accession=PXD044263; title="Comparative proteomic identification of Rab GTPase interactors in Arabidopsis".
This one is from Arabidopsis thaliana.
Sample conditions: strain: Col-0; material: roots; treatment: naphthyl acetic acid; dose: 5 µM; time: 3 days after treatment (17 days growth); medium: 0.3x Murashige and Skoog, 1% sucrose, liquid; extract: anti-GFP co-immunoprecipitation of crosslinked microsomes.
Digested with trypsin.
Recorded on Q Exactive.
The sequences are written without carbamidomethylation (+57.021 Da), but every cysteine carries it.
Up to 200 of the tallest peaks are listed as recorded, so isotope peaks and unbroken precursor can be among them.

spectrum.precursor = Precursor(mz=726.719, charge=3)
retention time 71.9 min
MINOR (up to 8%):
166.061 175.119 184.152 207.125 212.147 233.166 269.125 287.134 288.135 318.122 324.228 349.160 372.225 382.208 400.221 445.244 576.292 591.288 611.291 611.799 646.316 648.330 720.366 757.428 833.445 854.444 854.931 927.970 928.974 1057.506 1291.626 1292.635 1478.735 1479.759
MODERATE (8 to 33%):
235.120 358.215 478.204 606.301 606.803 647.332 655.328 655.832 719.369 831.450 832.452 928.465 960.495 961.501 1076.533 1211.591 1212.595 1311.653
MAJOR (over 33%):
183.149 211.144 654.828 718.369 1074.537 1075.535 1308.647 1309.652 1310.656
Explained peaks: y1 +R (175.119); y4 +QIC (576.292); y5 +A (647.332); y6 +A (718.369); y7 +I (831.450); y8 +E (960.495); y9 +N (1074.537); y10 +H (1211.591); y10++ (606.301); y11 +P (1308.647); y11++ (654.828); y16++ (854.444); y17++ +F (927.970); b2 +IP (211.144); b3 +L (324.228); b8 (757.428); y2-NH3 (318.122); y9-NH3 (1057.506); y11-NH3 (1291.626); y11-NH3++ (646.316); a2 (183.149); int. PH-CO (207.125); int. PH (235.120); int. SAAG (287.134); int. PHN (349.160); int. PLF (358.215); int. PLFS (445.244); int. PHNE (478.204); int. PHNEI (591.288); a2 13C (184.152); b2 13C (212.147); y10++ 13C (606.803); y5 13C (648.330); y11++ 13C (655.328); y11++ 13C2 (655.832); y6 13C (719.369); y6 13C2 (720.366); y7 13C (832.452); y17++ 13C (928.465); y17++ 13C2 (928.974); y8 13C (961.501); y9 13C (1075.535); y9 13C2 (1076.533); y10 13C (1212.595); y11-NH3 13C (1292.635); y11 13C (1309.652); y11 13C2 (1310.656); y11 13C3 (1311.653)
ID: IPLFSAAGLPHNEIAAQICR - high
PTMs: only the fixed ones | Chemical formula: C97H156N28O27S | Intensity explained: 96% | Backbone bonds with an ion: 13 of 19